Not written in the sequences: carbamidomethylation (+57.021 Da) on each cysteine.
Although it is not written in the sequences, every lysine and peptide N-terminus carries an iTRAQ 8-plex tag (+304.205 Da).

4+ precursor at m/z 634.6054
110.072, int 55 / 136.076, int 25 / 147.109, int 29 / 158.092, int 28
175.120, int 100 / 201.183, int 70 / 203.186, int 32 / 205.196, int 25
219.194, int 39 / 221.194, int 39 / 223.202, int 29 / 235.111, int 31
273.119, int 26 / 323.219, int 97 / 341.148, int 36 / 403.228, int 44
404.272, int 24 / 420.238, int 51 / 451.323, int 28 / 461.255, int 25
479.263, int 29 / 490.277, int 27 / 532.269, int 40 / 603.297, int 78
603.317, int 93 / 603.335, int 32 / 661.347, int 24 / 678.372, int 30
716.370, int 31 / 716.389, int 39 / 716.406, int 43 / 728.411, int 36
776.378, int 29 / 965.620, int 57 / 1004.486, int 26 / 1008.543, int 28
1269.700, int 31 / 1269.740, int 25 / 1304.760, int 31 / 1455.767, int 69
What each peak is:
175.120 → y1
965.620 → b3
420.238 → b1
776.378 → y6
158.092 → y1-NH3
1004.486 → y8
661.347 → y5
Proposed peptide: DLKPENILLDDNMQIR
Match confidence: 90%
Next best: none in contention
Mods: only the fixed ones | Theoretical neutral mass: 2534.3988 Da | Precursor mass error: -2.5 ppm | Bond coverage: 6 of 15 | From protein: phosphorylase kinase (PHKG2, A0ABI7YI75) | Protein positions: 125-140 | Organism: Felis catus | Stretches of unproven order: L2-K3, P4-L8, L9-D10, N12-I15

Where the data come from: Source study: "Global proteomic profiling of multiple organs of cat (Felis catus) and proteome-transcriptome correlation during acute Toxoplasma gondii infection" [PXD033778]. The sample analysed here came from Felis catus. Sample conditions: time: 7 days post-infection. Digestion of the proteins employed trypsin. Instrument = TripleTOF 5600.